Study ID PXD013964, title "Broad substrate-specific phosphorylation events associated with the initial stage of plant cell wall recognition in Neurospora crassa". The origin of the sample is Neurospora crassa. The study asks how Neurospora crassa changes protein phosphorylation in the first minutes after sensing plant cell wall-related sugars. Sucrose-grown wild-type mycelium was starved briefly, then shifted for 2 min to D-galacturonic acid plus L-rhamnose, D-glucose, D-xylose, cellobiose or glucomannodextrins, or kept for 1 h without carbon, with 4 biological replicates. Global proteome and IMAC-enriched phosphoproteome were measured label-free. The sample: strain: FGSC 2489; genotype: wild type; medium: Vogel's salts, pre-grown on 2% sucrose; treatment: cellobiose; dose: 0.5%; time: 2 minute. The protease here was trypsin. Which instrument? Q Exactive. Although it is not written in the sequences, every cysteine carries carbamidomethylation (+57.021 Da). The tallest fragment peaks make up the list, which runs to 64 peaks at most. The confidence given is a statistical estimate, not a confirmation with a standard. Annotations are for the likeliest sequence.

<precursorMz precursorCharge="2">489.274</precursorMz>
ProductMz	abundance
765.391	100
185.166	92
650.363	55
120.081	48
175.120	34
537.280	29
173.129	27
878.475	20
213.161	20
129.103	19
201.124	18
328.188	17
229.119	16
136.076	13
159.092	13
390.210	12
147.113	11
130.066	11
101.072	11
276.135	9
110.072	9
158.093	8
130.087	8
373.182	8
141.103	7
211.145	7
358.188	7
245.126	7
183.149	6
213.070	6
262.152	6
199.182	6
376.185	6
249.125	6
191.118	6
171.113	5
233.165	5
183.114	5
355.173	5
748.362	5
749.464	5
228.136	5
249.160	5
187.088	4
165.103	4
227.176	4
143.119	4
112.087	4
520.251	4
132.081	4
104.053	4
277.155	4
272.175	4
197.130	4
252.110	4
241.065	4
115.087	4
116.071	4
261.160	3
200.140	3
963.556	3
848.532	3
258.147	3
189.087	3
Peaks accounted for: 175.120 (y(1)), 262.152 (y(2)), 390.210 (y(3)), 537.280 (y(4)), 650.363 (y(5)), 765.391 (y(6)), 878.475 (y(7)), 213.161 (b(2)), 328.188 (b(3)), 158.093 (y(1)-NH3), 245.126 (y(2)-NH3), 373.182 (y(3)-NH3), 520.251 (y(4)-NH3), 748.362 (y(6)-NH3), 185.166 (a(2)), 201.124 (internal LD-CO), 229.119 (internal LD), 233.165 (internal LF-CO), 261.160 (internal LF), 276.135 (internal FQ), 376.185 (internal DLF), 101.072 (imm. Q), 112.087 (imm. R-NH3), 120.081 (imm. F)
First choice: VLDLFQSR
Reliability: firm
Elemental formula: C44H72N12O13 | Calculated mass: 976.5342 Da | Share of listed intensity explained: 67% | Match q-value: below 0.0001 | From protein: Aflatoxin B1 aldehyde reductase member 2 (NCU07240, V5ILS1) | Taxon: Neurospora crassa | Precursor neutral mass: 976.533 Da | Order not fixed by the main ion series: none